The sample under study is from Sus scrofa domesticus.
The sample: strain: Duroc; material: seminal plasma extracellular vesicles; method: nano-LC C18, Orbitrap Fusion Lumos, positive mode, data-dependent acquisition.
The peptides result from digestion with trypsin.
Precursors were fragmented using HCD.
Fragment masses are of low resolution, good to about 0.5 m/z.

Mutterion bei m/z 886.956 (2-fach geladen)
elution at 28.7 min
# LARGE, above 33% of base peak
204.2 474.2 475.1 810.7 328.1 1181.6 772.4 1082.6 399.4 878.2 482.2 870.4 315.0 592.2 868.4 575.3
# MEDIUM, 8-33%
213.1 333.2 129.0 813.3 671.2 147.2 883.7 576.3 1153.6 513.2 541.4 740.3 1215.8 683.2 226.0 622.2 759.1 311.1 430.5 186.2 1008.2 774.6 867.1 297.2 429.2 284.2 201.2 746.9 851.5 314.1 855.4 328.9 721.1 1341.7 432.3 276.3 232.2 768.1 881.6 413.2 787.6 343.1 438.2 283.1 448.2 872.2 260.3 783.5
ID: AQDRIVEVNGVC[+57.0215]VEGK
Confidence in the match: 99%
Calculated mass: 1771.8887 Da
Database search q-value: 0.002
Marked peaks: 204.2 y2, 1181.6 b11, 1082.6 b10, 878.2 p-18^2+, 315.0 b3, 592.2 y5, 333.2 y3, 129.0 y1-18, 147.2 y1, 186.2 y2-18, 297.2 b3-18, 851.5 y15^2+, 721.1 b13^2+ or y13-18^2+, 1341.7 b12, 432.3 y4, 787.6 y14^2+